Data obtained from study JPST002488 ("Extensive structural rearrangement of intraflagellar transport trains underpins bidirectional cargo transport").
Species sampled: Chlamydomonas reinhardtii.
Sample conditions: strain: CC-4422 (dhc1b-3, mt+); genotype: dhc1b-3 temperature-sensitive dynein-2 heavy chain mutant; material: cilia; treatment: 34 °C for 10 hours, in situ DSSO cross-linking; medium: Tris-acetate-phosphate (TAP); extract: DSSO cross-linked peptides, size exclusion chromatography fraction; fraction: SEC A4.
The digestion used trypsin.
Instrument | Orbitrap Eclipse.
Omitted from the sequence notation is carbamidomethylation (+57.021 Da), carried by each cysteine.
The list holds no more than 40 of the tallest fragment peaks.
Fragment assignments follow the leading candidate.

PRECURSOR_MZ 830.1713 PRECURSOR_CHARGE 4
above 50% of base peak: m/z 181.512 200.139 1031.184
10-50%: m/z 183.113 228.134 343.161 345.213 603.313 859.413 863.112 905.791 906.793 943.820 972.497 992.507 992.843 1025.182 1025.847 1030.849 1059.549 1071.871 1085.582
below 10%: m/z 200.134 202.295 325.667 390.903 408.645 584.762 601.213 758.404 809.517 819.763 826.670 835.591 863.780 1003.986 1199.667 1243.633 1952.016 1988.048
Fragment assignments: y3 (345.213), y8 (859.413), y9 (972.497), y10 (1085.582), y20+++ (819.763), y22+++ (905.791), y24+++ (992.507), y25+++ (1030.849), b2 (228.134), b3 (343.161), b5 (603.313), a2 (200.139), y24+++ isotope (992.843)
Proposed peptide: NLDFLEEWRPFFQPYHLIIVQDGDPTK 90%
Chemical formula: C157H225N37O43
Theoretical neutral mass: 3316.6557 Da
Precursor error: +0.1 ppm
Source protein: UDP-arabinopyranose mutase (EZY11, A2PZC2)
Organism: Chlamydomonas reinhardtii